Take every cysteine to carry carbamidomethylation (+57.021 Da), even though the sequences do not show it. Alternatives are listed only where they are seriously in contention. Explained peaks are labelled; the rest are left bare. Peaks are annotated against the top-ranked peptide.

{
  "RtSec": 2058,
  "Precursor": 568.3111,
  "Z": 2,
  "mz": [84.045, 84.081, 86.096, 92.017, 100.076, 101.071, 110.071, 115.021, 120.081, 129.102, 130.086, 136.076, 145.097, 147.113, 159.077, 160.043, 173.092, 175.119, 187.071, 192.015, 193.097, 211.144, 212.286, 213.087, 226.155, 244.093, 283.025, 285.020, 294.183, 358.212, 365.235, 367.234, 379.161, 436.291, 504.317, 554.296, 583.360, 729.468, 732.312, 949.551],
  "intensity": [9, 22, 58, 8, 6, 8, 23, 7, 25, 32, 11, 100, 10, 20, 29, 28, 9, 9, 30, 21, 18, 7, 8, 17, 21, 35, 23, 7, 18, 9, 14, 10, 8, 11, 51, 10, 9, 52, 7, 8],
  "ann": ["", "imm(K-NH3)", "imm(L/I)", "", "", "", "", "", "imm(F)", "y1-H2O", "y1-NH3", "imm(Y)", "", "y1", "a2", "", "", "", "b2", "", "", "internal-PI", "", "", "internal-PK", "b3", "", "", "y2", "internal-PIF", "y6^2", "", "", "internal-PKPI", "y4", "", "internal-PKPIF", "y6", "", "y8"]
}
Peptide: DAGYPKPIFK [99%]
Formula: C55H82N12O14 | Monoisotopic mass: 1134.6073 Da | Mass error: +0.3 ppm | Share of listed intensity explained: 70% | Backbone bonds with an ion: 6 of 9 | Stretches of unproven order: D1-A2, P5-K6, P7-I8

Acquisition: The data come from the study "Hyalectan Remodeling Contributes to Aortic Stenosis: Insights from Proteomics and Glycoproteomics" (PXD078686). The sample was prepared from Homo sapiens. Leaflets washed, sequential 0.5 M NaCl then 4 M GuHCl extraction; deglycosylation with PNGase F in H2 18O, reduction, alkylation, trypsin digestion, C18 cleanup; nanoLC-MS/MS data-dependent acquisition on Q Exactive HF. Conditions of this sample: material: aortic valve leaflet; extract: 4 M guanidine hydrochloride extract (core matrisome), deglycosylated. The protein sample was treated with trypsin for digestion. MS/MS on Q Exactive HF, fragmentation by HCD.